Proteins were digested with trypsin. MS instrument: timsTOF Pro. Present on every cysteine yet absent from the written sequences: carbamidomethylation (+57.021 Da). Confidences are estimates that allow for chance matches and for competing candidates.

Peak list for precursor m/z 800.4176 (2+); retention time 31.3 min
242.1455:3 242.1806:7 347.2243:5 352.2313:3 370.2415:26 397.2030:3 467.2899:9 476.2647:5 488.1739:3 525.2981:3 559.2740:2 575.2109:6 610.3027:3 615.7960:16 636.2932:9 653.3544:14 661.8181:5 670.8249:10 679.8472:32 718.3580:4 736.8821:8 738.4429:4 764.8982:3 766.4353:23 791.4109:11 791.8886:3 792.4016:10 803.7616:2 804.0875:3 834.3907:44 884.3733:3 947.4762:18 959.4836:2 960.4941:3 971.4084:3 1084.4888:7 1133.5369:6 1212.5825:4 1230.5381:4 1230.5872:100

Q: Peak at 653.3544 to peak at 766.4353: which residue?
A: Difference 113.0809, in line with leucine or isoleucine (L/I) (residue mass 113.0841).

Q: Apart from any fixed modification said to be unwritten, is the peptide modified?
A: None.

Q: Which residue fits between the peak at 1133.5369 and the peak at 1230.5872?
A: The separation is 97.0503, consistent with proline (P) at residue mass 97.0528.

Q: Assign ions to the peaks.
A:
- b3, 242.1455
- y3, 347.2243
- b4-H2O, 352.2313
- b4, 370.2415
- internal-PGEL, 397.2030
- b5, 467.2899
- y4, 476.2647
- internal-PTCE, 488.1739
- y11++, 615.7960
- y5, 636.2932
- b7, 653.3544
- b13-H2O++, 661.8181
- b13++, 670.8249
- y12++, 679.8472
- b14-H2O++, 718.3580
- a8, 738.4429
- y14++, 764.8982
- b8, 766.4353
- parent-H2O++, 791.4109
- y7, 834.3907
- y8, 947.4762
- y10, 1133.5369
- y11-H2O, 1212.5825
- y11, 1230.5872

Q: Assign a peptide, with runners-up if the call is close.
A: AGLKPGELPTCESLK (firm, 99%)

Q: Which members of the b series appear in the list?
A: b3, b4, b5, b7, b8 and b13.

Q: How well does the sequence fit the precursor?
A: The error is -8.2 ppm, given a calculated m/z of 800.4242.